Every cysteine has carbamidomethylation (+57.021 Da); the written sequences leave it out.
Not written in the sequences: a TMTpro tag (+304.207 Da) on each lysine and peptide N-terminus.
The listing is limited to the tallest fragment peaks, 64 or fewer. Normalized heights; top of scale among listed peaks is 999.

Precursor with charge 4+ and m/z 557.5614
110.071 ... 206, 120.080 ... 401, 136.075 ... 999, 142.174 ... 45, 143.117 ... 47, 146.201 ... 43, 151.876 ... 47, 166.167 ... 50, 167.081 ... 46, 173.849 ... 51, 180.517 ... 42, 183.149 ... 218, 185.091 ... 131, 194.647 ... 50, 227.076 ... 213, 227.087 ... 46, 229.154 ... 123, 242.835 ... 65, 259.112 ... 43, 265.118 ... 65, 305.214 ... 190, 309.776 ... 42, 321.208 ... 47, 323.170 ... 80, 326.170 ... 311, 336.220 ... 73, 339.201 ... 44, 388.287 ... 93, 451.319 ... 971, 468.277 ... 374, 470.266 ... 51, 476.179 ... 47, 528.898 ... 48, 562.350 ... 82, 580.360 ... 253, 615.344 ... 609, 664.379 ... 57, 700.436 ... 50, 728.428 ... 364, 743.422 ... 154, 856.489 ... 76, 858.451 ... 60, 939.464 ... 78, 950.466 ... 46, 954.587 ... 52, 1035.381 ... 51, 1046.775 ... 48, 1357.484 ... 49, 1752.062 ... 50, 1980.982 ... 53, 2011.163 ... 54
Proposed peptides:
1. YFLQTTTPLDYEK (99%)
Matched intensity: 65%; Measured neutral mass: 2226.216 Da; Order not shown by the fragments: T5-L9
Ions assigned: {"120.08": "imm F", "136.08": "imm Y", "305.21": "whole tag", "326.17": "int PLD", "451.32": "y1+", "468.28": "b1+", "562.35": "y2-H2O+", "580.36": "y2+", "615.34": "b2+", "700.44": "a3+", "728.43": "b3+", "743.42": "y3+", "856.49": "b4+", "858.45": "y4+"}

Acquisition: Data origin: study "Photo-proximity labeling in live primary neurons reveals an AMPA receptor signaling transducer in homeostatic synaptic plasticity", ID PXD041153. The sample is from Rattus norvegicus. Conditions of this sample: material: primary neurons. Cleaved with trypsin. What were the spectra measured on? Orbitrap Exploris 480. Fragment peaks have been charge-reduced to 1+ wherever their charge could be determined.